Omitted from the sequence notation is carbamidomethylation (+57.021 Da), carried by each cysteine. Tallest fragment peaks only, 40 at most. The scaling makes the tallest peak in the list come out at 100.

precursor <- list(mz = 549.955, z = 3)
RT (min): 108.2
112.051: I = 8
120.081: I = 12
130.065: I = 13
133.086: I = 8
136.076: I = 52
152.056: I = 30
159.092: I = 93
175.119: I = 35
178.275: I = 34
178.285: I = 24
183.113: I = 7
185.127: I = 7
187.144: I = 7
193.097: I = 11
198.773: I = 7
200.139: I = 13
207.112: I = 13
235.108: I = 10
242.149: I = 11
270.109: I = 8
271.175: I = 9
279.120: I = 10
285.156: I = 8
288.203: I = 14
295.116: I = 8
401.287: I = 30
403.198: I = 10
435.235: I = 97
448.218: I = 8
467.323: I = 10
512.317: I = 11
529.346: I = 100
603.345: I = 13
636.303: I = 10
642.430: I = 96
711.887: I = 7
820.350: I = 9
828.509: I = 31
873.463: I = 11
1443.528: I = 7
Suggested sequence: QVGYEDQWLQLLR
Estimated confidence: 99%
Explained intensity: 57% | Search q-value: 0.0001 | From protein: Multifunctional procollagen lysine hydroxylase and glycosyltransferase LH3 (Plod3, Q9R0E1) | Position in protein: 619-631 | Organism: Mus musculus | Neutral mass: 1646.843 Da | Residues whose order the peaks leave open: Q1-G3, E5-Q7
Assignments:
112.051: I = 8 = ?
120.081: I = 12 = ?
130.065: I = 13 = ?
133.086: I = 8 = ?
136.076: I = 52 = imm Y
152.056: I = 30 = ?
159.092: I = 93 = imm W
175.119: I = 35 = y1+
178.275: I = 34 = ?
178.285: I = 24 = ?
183.113: I = 7 = ?
185.127: I = 7 = ?
187.144: I = 7 = ?
193.097: I = 11 = ?
198.773: I = 7 = ?
200.139: I = 13 = a2+
207.112: I = 13 = ?
235.108: I = 10 = ?
242.149: I = 11 = internal LQ
270.109: I = 8 = ?
271.175: I = 9 = y2-NH3+
279.120: I = 10 = ?
285.156: I = 8 = b3+
288.203: I = 14 = y2+
295.116: I = 8 = ?
401.287: I = 30 = y3+
403.198: I = 10 = ?
435.235: I = 97 = ?
448.218: I = 8 = b4+
467.323: I = 10 = ?
512.317: I = 11 = y4-NH3+
529.346: I = 100 = y4+
603.345: I = 13 = ?
636.303: I = 10 = ?
642.430: I = 96 = y5+
711.887: I = 7 = ?
820.350: I = 9 = b7+
828.509: I = 31 = y6+
873.463: I = 11 = ?
1443.528: I = 7 = ?

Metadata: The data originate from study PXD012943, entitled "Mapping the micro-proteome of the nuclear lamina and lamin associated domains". Sample species: Mus musculus. Proteins were digested with trypsin. Spectra from LTQ Orbitrap, fragmentation method HCD.